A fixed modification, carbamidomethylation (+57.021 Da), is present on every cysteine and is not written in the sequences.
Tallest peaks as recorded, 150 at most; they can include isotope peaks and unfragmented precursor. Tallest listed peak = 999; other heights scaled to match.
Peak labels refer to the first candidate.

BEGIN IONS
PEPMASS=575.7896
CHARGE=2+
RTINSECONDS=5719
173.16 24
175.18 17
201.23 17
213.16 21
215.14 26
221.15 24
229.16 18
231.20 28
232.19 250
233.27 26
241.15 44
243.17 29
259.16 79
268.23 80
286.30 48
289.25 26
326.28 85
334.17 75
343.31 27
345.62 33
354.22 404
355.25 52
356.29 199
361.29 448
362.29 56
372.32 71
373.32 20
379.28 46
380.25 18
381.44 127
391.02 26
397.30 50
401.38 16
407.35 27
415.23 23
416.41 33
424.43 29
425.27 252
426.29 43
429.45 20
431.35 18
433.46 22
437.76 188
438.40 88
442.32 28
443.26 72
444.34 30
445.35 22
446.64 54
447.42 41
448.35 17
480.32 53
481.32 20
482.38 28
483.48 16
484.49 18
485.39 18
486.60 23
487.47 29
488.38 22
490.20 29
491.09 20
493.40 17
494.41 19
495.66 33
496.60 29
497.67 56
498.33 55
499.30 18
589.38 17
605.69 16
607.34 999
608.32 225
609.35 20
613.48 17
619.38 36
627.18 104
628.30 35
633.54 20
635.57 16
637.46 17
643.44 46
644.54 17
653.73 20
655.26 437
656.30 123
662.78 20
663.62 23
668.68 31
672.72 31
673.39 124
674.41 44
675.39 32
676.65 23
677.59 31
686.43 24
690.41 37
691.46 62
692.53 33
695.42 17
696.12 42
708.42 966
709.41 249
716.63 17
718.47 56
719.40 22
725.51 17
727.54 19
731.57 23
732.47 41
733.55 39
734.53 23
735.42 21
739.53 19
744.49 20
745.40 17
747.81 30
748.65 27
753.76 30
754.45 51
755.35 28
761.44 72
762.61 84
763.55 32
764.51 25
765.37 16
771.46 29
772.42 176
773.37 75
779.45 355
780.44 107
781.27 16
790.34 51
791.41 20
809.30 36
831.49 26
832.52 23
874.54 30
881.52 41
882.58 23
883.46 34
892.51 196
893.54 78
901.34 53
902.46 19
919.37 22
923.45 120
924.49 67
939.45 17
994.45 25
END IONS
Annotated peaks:
y2: 232.19
y3: 361.29
y5: 607.34
y6: 708.42
y7: 779.45
y8: 892.51
b2: 259.16
b3: 372.32
b7: 790.34
y2-NH3: 215.14
y4-H2O: 442.32
y6-H2O: 690.41
y7-H2O: 761.44
y7-H2O++: 381.44
y8-H2O: 874.54
y8-H2O++: 437.76
b2-H2O: 241.15
b3-H2O: 354.22
b4-H2O: 425.27
b6-H2O: 673.39
b7-H2O: 772.42
a2: 231.20
a4: 415.23
b3-H2O isotope: 355.25
y3 isotope: 362.29
b3 isotope: 373.32
b4-H2O isotope: 426.29
y5 isotope: 608.32
b6-H2O isotope: 674.41
y6 isotope: 709.41
b7-H2O isotope: 773.37
y7 isotope: 780.44
b7 isotope: 791.41
y8 isotope: 893.54
Peptide: EELATFVEGR (very strong)
Monoisotopic mass: 1149.5666 Da | Error: -1.7 ppm | Bond coverage: 6 of 9 | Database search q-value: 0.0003 | Source protein: Activator of Hsp90 ATPase homologue 1/2-like C-terminal domain-containing protein (Bd3667, Q6MH87) | Position in protein: 287-296 | Organism: Bdellovibrio bacteriovorus | Measured neutral mass: 1149.565 Da

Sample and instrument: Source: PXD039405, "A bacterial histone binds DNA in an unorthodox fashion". Whole cell extracts or sucrose-gradient fractions digested with LysC/trypsin (iST PreOmics kit); nano-LC C18 with DMSO/formic acid gradients; data-dependent positive mode on Q Exactive (HCD) or LTQ Orbitrap Velos (CID); MaxQuant label-free quantification. Experimental condition: organism: Bdellovibrio bacteriovorus; material: cells; extract: sucrose gradient top fraction (soluble cytosolic proteins); method: LTQ Orbitrap Velos, CID, 120 min stepped gradient. Protein digestion was performed with trypsin. Ions fragmented via CID. Fragment tolerance: 0.5 m/z.